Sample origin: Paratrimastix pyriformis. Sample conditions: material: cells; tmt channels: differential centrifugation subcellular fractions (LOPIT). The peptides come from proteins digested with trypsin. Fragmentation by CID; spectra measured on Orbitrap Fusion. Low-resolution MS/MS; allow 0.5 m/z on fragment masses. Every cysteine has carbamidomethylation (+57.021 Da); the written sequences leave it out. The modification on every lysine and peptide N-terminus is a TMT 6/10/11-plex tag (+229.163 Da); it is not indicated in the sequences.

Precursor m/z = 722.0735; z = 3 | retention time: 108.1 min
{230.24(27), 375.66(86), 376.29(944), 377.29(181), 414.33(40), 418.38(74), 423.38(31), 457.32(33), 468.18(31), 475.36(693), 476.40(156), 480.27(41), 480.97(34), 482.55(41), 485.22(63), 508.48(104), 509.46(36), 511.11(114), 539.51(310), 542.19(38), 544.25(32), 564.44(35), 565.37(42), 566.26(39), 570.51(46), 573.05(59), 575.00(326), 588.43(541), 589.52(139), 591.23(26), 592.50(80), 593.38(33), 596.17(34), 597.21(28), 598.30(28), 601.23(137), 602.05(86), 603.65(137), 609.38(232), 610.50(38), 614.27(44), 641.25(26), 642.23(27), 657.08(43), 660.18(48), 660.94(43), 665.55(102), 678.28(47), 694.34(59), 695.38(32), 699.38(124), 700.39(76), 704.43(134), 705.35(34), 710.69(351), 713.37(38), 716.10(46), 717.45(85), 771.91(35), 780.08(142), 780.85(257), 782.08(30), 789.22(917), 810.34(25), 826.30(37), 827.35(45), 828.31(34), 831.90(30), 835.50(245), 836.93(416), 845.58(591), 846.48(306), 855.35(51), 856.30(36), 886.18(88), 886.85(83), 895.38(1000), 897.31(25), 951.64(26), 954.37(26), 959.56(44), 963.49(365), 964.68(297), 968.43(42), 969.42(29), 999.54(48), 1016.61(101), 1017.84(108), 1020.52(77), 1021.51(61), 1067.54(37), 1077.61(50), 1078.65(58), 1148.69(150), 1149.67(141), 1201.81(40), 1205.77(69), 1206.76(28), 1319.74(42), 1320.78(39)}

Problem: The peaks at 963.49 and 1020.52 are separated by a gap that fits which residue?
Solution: The interval measures 57.03 and matches glycine (G), residue mass 57.02.

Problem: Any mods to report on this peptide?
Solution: None to report.

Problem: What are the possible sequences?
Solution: DYTILQGGAGNQELVK (confidence 99%)

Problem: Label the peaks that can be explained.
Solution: y_1+ 376.29, y_2+ 475.36, y_3+ 588.43, y_4+ 717.45, y_5+ 845.58, y_6+ 959.56, y_7+ 1016.61, y_9++ 573.05, y_10+ 1201.81, y_10++ 601.23, y_11++ 665.55, b_3+ 609.38, b_5+ 835.50, b_6+ 963.49, b_7+ 1020.52, b_8+ 1077.61, b_8++ 539.51, b_9+ 1148.69, b_9++ 575.00, b_10+ 1205.77, b_10++ 603.65, b_11+ 1319.74, b_13++ 789.22, b_15++ 895.38, y_2-H2O+ 457.32, y_7-NH3+ 999.54, b_4-H2O+ 704.43, b_13-H2O++ 780.08, b_15-H2O++ 886.18, y_1+ M+1 377.29, y_2+ M+1 476.40, y_3+ M+1 589.52, b_3+ M+1 610.50, b_4-H2O+ M+1 705.35, y_5+ M+1 846.48, b_7+ M+1 1021.51, b_10+ M+1 1206.76, b_11+ M+1 1320.78

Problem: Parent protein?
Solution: Chaperonin 60 (PAPYR_10635, B0F464), residues 344 to 359.